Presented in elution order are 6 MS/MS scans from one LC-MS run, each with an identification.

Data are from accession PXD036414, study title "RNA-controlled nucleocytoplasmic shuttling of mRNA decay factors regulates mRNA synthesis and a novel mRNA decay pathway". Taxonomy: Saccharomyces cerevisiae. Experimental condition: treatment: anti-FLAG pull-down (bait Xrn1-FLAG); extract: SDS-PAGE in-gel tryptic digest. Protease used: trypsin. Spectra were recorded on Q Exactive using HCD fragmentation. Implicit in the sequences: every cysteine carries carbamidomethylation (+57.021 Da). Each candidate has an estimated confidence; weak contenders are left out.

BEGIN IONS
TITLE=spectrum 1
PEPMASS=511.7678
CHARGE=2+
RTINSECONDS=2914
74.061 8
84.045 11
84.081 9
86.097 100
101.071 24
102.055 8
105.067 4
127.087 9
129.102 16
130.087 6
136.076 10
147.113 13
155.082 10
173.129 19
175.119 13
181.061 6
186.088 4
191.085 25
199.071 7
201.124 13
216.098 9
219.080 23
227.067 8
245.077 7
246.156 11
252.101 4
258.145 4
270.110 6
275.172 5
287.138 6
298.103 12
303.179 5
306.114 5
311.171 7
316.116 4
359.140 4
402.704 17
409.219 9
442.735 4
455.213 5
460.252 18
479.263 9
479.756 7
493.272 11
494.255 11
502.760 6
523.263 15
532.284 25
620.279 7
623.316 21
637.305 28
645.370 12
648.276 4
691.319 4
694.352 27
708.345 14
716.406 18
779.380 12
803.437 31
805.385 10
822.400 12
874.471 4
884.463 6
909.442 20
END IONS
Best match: ISQAYGQQK
P(correct): 0.99
Could also be: none found
Modifications: none
Peak labels: Q-NH3 immonium (84.045), K-NH3 immonium (84.081), L/I immonium (86.097), Q immonium (101.071), y1-H2O (129.102), y1-NH3 (130.087), Y immonium (136.076), y1 (147.113), a2 (173.129), b2 (201.124), y2-NH3 (258.145), y2 (275.172), internal SQA (287.138), b3-H2O (311.171), y4 (460.252), prec-H2O 2+ (502.760), y5 (623.316), y6 (694.352), y7-NH3 (805.385), y8 (909.442)
Likely also present: EDAANNYAR/2 at m/z 512.23, with y1 (175.119), b2 (245.077), y2 (246.156), b3 (316.116), y3 (409.219), y4 (523.263), y5 (637.305), y6 (708.345), y7 (779.380)

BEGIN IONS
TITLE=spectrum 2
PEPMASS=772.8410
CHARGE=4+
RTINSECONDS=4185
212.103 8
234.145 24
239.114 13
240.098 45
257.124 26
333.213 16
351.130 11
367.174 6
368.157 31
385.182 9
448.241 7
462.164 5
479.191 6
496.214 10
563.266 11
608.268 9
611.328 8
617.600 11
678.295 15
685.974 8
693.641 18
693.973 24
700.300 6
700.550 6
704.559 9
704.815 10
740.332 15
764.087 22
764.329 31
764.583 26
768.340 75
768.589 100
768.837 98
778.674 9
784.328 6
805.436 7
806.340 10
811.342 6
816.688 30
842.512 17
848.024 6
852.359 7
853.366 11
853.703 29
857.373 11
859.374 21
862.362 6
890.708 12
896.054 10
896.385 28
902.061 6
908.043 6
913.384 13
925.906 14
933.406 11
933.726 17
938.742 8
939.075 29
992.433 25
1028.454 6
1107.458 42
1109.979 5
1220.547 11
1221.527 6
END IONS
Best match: QQQQQNDYNQNRGEHIDWQDDDVSK
P(correct): 0.99
Could also be: none found
Modifications: none
Peak labels: y2 (234.145), b2-H2O (239.114), b2-NH3 (240.098), b2 (257.124), y3 (333.213), b3-H2O (367.174), b3-NH3 (368.157), b3 (385.182), y4 (448.241), y12 3+ (496.214), y5 (563.266), y6 (678.295), y17 3+ (685.974), y18 3+ (740.332), b12-H2O 2+ (764.329), prec-H2O 4+ (768.340), prec-NH3 4+ (768.589), prec-NH3 4+ isotope (768.837), y19 3+ (778.674), y20 3+ (816.688), b7-H2O (852.359), b14-H2O 2+ (857.373), y21 3+ (859.374), y22 3+ (902.061), b15-H2O 2+ (925.906), y8 (992.433), y17 2+ (1028.454), y9 (1107.458), y18 2+ (1109.979), y10 (1220.547)

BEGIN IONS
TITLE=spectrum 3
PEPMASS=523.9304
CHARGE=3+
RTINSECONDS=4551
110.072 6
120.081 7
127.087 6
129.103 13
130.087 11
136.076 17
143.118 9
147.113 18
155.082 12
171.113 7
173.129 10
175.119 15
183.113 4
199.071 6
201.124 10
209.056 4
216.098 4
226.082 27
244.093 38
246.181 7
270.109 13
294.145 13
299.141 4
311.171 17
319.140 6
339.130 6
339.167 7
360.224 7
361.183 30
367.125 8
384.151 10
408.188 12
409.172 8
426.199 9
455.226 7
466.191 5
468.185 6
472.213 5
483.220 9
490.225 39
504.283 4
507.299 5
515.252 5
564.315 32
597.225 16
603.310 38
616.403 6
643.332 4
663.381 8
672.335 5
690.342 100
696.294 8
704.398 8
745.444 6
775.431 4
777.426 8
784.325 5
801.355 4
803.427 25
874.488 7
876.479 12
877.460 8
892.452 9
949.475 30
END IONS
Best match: HSNEEVEETAAILK
P(correct): 0.90
Could also be: none found
Modifications: none
Peak labels: H immonium (110.072), y1-H2O (129.103), y1-NH3 (130.087), y1 (147.113), b4-NH3 2+ (226.082), b4 (468.185), b5 (597.225), y6 (616.403), b6 (696.294), y7 (745.444), y8 (874.488)

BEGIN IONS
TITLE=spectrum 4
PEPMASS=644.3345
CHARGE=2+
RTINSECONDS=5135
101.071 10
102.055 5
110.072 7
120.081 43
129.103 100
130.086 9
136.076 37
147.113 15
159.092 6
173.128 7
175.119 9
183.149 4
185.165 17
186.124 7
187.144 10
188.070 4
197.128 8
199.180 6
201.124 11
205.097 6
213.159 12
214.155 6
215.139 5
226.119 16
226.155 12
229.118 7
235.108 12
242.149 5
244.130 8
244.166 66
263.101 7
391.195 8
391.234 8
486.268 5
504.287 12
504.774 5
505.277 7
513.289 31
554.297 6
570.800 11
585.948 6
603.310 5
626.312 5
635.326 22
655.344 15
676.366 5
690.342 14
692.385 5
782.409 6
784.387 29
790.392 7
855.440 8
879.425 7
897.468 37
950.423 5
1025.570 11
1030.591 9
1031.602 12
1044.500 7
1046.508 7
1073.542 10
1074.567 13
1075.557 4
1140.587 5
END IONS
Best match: FDKLETYFPK
P(correct): 0.99
Could also be: none found
Modifications: none
Peak labels: E immonium (102.055), F immonium (120.081), y1-H2O (129.103), y1-NH3 (130.086), Y immonium (136.076), y1 (147.113), y2-H2O (226.155), a2 (235.108), internal DK (244.130), y2 (244.166), b2 (263.101), b3 (391.195), y3 (391.234), b4-H2O (486.268), b4 (504.287), y8-NH3 2+ (504.774), y8 2+ (513.289), y4 (554.297), y9 2+ (570.800), prec-H2O 2+ (635.326), y5 (655.344), y6 (784.387), b7-H2O (879.425), y7 (897.468), y8 (1025.570), b8 (1044.500), y9 (1140.587)

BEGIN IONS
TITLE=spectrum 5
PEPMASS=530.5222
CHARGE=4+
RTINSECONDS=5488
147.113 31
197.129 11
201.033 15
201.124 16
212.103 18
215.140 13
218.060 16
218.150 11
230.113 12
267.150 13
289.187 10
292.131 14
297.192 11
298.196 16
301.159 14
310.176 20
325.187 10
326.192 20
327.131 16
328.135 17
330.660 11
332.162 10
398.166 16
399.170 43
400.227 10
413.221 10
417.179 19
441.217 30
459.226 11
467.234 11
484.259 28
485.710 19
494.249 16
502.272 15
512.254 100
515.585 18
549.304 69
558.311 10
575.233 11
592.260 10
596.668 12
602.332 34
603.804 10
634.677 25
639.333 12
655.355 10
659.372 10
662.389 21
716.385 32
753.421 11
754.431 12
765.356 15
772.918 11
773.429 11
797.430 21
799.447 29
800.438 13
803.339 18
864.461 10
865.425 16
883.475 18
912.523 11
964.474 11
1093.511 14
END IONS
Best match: GCDNKIDIYQIHIPYAAK
P(correct): 0.99
Could also be: none found
Modifications: only the fixed ones
Peak labels: y1 (147.113), y2-NH3 (201.124), b2 (218.060), y2 (218.150), y7 3+ (267.150), y3 (289.187), internal PYA (332.162), y7 2+ (400.227), y5 (549.304), y14 3+ (558.311), b5 (575.233), y10 2+ (602.332), y16 3+ (634.677), y6 (662.389), y12 2+ (716.385), y13 2+ (772.918), y7 (799.447), b7 (803.339), y8 (912.523)

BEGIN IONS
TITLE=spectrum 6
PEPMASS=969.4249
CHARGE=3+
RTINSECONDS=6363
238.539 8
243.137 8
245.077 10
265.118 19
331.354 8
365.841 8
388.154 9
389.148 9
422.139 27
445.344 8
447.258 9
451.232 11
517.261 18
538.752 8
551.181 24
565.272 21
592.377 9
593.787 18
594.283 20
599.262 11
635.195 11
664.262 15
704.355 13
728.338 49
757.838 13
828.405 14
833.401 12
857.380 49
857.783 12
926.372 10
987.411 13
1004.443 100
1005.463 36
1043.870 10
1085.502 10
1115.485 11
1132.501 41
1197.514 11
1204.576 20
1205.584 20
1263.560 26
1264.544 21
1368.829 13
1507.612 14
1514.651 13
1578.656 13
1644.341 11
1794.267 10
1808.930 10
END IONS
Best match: EYM[Oxidation]ELEFKEIADEMQFEYNFER
P(correct): 0.90
Could also be: none found
Modifications: oxidation on M3
Peak labels: internal DE (245.077), a2 (265.118), internal EMQ (389.148), b3-H2O (422.139), y3 (451.232), b4-H2O (551.181), y4 (565.272), b9-H2O 2+ (599.262), b5-H2O (664.262), y5 (728.338), b12 2+ (757.838), y6 (857.380), y7-NH3 (987.411), y7 (1004.443), y8-NH3 (1115.485), y8 (1132.501), b9-H2O (1197.514), y9 (1263.560), y11 (1507.612), b12 (1514.651), y12 (1578.656)